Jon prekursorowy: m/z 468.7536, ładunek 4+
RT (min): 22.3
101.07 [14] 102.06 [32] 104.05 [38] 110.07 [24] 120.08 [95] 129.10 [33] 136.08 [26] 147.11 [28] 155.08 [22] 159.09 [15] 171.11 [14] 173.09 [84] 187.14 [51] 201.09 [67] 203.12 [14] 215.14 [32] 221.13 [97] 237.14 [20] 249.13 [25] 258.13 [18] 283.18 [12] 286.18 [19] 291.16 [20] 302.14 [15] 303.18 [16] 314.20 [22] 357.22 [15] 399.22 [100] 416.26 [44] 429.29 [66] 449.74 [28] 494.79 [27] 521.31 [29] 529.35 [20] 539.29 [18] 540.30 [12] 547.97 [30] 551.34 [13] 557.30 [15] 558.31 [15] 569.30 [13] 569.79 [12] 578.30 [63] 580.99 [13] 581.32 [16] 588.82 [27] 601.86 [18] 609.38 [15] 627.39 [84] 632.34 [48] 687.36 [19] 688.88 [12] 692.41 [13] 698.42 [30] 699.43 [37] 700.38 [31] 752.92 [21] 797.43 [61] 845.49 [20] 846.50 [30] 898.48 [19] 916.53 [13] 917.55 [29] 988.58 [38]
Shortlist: {"MVHQLSSTRDPVFNLK": "99%"}
Elemental formula: C82H134N24O24S
Monoisotopic mass: 1870.9724 Da
Precursor mass error: +6.9 ppm
Share of listed intensity explained: 27%
Bond coverage: 9 of 15
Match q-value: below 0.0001
Source protein: Acyl-CoA dehydrogenase (C3Y92_01775, A0A4P6HGH3)
Position in protein: 235-250
Residues whose order the peaks leave open: S7-T8, R9-V12, F13-L15
Peak identities:
* 101.07 = immonium Q
* 104.05 = immonium M
* 110.07 = immonium H
* 120.08 = immonium F
* 129.10 = y1-H2O
* 147.11 = y1
* 203.12 = a2
* 357.22 = y3-NH3
* 494.79 = y8^2+
* 521.31 = y4
* 547.97 = y14^3+
* 580.99 = y15^3+
* 581.32 = y15^3+ iso1
* 588.82 = y10^2+
* 632.34 = y11^2+
* 688.88 = y12^2+
* 752.92 = y13^2+
* 988.58 = y8
Likely interfering peptide: AETLAAFAPTPGKK, charge 3, m/z 467.93; its peaks: b2 201.09, b3 302.14, y4 429.29, b6 557.30, y6 627.39, y7 698.42, y8 845.49, y9 916.53

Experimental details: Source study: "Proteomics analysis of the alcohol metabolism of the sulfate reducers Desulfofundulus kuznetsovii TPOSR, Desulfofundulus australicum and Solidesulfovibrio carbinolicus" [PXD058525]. The sample: material: cells; genotype: wild type; treatment: electron donor: methanol; dose: 20 mM; medium: sulfate basal medium with cobalt and vitamin B12; time: mid-exponential phase. Digested with trypsin. MS/MS on Orbitrap Exploris 480, fragmentation by HCD.